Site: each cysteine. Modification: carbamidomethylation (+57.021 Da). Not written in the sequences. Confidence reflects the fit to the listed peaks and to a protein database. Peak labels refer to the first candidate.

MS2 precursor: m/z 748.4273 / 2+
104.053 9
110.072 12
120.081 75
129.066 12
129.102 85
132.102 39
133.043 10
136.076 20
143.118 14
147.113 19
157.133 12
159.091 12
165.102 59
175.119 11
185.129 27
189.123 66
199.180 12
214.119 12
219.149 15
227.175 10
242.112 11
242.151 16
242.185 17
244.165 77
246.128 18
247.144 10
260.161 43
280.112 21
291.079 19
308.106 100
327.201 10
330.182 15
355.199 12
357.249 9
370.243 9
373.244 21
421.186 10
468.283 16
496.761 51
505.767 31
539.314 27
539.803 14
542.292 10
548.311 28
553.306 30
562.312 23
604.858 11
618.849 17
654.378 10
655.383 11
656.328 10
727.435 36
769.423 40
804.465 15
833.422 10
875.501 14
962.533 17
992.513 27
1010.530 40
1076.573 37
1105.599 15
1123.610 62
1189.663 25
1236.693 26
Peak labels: 132.102 y1, 189.123 y2, 242.112 PGS internal, 242.151 y3-H2O, 242.185 b2, 260.161 y3, 355.199 PGSI internal, 370.243 b3, 373.244 y4, 468.283 PGSIL internal, 496.761 b10-H2O 2+, 505.767 b10 2+, 553.306 b11-H2O 2+, 562.312 b11 2+, 618.849 b12 2+, 654.378 b13 2+, 655.383 b6, 727.435 y8, 769.423 b7, 992.513 b10-H2O, 1010.530 b10, 1105.599 b11-H2O, 1123.610 b11, 1236.693 b12
Candidate: IKQGVENPGSILAGL
Confidence: 99%
Alternative assignments: none
Modifications: none
Calculated monoisotopic mass: 1494.8406 Da
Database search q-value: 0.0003
Species: Psylliodes chrysocephalus
Precursor neutral mass: 1494.840 Da
Likely also present: FCINSASVNFIPK/2 at m/z 748.88, with 147.113 y1, 244.165 y2, 308.106 b2, 357.249 y3, 804.465 y7, 875.501 y8, 962.533 y9, 1076.573 y10, 1189.663 y11

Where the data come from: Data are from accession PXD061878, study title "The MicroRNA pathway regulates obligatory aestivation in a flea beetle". The material is from Psylliodes chrysocephalus. Sample conditions: material: whole body, adult females (pool of 4). The protein sample was treated with trypsin for digestion. Spectra from Q Exactive, fragmentation method HCD.